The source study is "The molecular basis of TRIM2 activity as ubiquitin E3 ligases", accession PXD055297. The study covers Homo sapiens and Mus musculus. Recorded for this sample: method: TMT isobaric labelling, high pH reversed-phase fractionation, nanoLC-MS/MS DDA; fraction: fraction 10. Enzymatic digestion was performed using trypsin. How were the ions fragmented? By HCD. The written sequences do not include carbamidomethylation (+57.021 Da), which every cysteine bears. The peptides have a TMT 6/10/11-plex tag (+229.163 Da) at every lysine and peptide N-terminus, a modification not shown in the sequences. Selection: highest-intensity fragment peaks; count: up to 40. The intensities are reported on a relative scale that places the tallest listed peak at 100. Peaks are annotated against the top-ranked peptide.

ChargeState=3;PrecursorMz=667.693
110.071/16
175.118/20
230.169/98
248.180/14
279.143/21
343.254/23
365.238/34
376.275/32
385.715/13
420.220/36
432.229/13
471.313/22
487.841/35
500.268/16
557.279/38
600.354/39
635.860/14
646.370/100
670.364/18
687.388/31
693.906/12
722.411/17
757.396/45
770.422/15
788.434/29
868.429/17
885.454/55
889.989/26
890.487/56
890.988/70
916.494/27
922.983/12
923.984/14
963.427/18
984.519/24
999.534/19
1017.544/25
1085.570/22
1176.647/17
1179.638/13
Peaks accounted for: 175.118 is y1 +R, 420.220 is y4 +GST, 557.279 is y5 +H, 279.143 is y5 2+, 670.364 is y6 +L, 757.396 is y7 +S, 885.454 is y8 +Q, 984.519 is y9 +V, 1085.570 is y10 +T, 343.254 is b1 +L, 471.313 is b2 +Q, 600.354 is b3 +E, 687.388 is b4 +S, 788.434 is b5 +T, 916.494 is b6 +Q, 1017.544 is b7 +T, 868.429 is y8-NH3, 770.422 is b5-H2O, 999.534 is b7-H2O, 110.071 is imm. H, 230.169 is tag ion
Possible sequences:
1. LQESTQTVQSLHGSTR | firm, 99%
PTMs: only the fixed ones; Molecular formula: C80[13C]4H142N25[15N]O30; Intensity explained: 55%; Bonds covered: 13 of 15; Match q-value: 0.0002